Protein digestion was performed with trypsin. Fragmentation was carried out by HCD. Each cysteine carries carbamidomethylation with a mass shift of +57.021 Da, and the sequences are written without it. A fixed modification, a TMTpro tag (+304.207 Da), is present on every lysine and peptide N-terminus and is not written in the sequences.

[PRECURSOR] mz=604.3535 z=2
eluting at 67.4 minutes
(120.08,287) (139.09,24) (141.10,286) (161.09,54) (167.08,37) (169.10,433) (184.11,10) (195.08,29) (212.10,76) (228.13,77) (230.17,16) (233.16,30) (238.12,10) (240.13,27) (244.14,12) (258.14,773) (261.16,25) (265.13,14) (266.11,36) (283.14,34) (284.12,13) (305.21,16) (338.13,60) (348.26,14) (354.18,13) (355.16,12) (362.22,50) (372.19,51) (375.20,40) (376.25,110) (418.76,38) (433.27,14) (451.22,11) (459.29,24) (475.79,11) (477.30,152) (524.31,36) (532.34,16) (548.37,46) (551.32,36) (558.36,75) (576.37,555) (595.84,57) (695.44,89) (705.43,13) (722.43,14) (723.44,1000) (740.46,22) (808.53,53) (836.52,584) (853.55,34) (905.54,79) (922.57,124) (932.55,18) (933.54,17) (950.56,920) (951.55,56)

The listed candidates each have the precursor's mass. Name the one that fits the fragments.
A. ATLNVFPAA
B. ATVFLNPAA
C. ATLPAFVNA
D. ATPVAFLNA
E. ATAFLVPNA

Answer B: ATVFLNPAA. Matched b and y fragment ions: 5 for A, 9 for B, 3 for C, 2 for D and 2 for E.

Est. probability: 0.99
Assignments: 723.44 b(4), 950.56 b(6), 258.14 y(3), 836.52 b(5), 576.37 b(3), 169.10 internal PA, 120.08 imm. F, 141.10 internal PA-CO, 477.30 b(2), 922.57 a(6), 376.25 b(1), 695.44 a(4), 228.13 internal LN, 212.10 internal NP, 558.36 b(3)-H2O, 595.84 precursor-NH3++, 161.09 y(2), 808.53 a(5), 372.19 y(4), 548.37 a(3), 375.20 internal FLN, 283.14 internal NPA, 233.16 internal FL-CO, 240.13 y(3)-H2O, 261.16 internal FL, 459.29 b(2)-H2O, 932.55 b(6)-H2O, 933.54 b(6)-NH3, 305.21 whole tag, 348.26 a(1), 705.43 b(4)-H2O, 354.18 y(4)-H2O, 355.16 y(4)-NH3, 184.11 internal NP-CO